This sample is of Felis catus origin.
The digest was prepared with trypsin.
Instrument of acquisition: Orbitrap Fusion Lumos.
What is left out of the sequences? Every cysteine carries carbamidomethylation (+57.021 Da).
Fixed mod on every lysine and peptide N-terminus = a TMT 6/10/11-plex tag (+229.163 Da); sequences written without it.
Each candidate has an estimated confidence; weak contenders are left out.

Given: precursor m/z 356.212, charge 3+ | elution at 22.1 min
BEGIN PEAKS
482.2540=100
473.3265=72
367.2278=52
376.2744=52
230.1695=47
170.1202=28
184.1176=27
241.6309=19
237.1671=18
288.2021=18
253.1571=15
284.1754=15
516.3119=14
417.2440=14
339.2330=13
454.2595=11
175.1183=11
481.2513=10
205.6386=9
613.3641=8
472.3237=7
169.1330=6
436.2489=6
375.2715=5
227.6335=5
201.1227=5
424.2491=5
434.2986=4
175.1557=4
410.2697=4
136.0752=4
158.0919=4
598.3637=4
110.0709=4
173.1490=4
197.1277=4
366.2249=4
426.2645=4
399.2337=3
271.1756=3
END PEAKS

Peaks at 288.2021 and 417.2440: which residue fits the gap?
That is a gap of 129.0419, so it matches glutamate (E) (residue mass 129.0426).

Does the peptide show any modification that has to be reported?
No, there is none to report.

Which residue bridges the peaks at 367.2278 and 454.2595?
The step is 87.0317; serine (S) has residue mass 87.0320 and matches it.

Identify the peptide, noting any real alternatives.
HSPVEIR, 99%

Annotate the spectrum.
110.0709 imm. H | 158.0919 y1-NH3 | 175.1183 y1 | 184.1176 b1²⁺ | 227.6335 b2²⁺ | 230.1695 intact tag | 271.1756 y2-NH3 | 288.2021 y2 | 339.2330 a1 | 367.2278 b1 | 399.2337 y3-H2O | 417.2440 y3 | 426.2645 a2 | 436.2489 b2-H2O | 454.2595 b2 | 516.3119 y4 | 613.3641 y5

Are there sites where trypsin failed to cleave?
No, none.